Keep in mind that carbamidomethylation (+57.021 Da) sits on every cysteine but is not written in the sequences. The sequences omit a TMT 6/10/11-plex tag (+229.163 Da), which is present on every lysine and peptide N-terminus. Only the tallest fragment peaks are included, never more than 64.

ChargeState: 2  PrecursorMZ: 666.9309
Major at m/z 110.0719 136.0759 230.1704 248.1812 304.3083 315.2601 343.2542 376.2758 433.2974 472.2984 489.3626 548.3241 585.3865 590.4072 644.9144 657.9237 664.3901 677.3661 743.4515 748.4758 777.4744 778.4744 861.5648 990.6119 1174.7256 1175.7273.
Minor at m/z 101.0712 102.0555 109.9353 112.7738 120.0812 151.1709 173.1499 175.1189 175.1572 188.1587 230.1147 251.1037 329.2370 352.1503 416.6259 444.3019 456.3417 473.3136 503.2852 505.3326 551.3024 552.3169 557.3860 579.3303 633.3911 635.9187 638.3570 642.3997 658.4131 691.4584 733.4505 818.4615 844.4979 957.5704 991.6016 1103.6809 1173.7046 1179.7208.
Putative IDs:
* LELGTTLK, probability 0.99
Modified residues: only the fixed ones
Elemental formula: C55[13C]8H111N11[15N]2O17
Share of listed intensity explained: 50%
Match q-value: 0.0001
Precursor neutral mass: 1331.847 Da
Interpreted peaks: 230.17 -> whole tag, 376.28 -> y(1), 472.30 -> b(2), 343.25 -> b(1), 748.48 -> y(5), 861.56 -> y(6), 990.61 -> y(7), 315.26 -> a(1), 585.39 -> b(3), 657.92 -> prec-H2O++, 489.36 -> y(2), 743.45 -> b(5), 590.41 -> y(3), 844.50 -> b(6), 642.40 -> b(4), 691.46 -> y(4), 444.30 -> a(2), 658.41 -> prec-NH3++, 957.57 -> b(7), 557.39 -> a(3), 102.06 -> E immonium

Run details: The sample comes from Rattus norvegicus. Sample details: material: adenohypophysis; multiplexed conditions: negative control and GnRH (gonadorelin) treated. The digestion used trypsin. Fragment spectra were generated by HCD and measured on Q Exactive HF.